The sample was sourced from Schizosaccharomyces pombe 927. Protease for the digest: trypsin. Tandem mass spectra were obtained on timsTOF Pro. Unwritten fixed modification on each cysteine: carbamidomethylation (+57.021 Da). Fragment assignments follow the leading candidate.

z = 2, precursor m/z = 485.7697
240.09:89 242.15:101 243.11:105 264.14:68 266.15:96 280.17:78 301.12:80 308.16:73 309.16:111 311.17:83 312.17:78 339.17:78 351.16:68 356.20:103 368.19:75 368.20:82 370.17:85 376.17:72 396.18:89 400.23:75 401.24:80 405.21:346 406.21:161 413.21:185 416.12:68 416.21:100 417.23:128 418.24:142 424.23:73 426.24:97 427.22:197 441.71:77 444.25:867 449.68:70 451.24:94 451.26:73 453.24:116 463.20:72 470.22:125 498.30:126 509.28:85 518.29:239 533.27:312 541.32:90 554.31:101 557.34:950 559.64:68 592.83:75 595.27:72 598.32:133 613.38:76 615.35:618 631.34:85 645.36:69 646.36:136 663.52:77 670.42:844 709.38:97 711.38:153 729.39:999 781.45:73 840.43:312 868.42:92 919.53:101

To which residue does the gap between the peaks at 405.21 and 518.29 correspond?
With a residue mass of 113.08, leucine or isoleucine (L/I) matches the gap of 113.08.

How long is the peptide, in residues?
It contains 9 residues.

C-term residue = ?
Lysine, K.

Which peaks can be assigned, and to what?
{"729.39": "y7", "615.35": "y6", "405.21": "y4", "840.43": "y8-NH3", "518.29": "y5", "711.38": "y7-H2O", "598.32": "y6-NH3", "453.24": "b4", "356.20": "b3", "242.15": "b2", "339.17": "b3-NH3"}

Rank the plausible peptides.
LQNPLSGNK (secure)

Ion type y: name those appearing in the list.
y4, y5, y6 and y7.